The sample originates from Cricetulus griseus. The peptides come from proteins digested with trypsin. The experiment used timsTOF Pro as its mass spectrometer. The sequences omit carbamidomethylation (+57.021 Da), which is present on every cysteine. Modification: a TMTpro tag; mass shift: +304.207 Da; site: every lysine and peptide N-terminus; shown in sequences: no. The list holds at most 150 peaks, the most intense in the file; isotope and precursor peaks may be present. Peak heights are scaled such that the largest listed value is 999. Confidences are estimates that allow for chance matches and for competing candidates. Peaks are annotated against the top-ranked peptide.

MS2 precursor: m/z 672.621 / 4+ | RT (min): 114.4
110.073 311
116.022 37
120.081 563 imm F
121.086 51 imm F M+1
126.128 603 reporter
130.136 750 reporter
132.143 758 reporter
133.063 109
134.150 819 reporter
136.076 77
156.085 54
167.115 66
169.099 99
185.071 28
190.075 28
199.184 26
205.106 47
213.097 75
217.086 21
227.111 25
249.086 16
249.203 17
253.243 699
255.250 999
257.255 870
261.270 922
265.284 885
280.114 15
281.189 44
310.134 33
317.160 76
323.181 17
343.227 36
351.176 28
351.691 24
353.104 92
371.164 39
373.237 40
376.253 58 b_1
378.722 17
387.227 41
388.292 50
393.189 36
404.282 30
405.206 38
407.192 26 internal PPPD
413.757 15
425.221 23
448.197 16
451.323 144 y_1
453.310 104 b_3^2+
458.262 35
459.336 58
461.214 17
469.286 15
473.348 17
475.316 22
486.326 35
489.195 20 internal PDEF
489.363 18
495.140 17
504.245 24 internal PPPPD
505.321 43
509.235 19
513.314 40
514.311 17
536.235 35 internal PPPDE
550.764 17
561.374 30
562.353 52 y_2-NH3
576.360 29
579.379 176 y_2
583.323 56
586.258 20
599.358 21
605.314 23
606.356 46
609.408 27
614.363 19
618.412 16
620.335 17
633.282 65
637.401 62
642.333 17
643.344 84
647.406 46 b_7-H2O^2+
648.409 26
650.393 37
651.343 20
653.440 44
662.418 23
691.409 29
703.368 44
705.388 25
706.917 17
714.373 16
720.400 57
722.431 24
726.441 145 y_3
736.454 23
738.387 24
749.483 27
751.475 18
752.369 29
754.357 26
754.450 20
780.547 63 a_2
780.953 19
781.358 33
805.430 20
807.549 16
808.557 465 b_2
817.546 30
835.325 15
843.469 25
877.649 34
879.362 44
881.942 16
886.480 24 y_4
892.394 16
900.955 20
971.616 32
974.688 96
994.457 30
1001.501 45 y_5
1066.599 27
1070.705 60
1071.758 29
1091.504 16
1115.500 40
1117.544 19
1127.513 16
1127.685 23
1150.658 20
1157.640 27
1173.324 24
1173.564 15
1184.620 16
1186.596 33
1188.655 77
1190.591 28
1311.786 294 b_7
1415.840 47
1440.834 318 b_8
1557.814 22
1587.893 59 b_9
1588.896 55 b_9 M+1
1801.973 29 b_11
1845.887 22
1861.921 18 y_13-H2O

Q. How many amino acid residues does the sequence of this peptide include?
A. Residues: 15.

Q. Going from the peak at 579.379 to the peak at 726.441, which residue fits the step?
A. A difference of 147.062 is observed; it matches phenylalanine (F), residue mass 147.068.

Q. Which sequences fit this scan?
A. {"AKPPPPDEFVDCFQK": "99%"}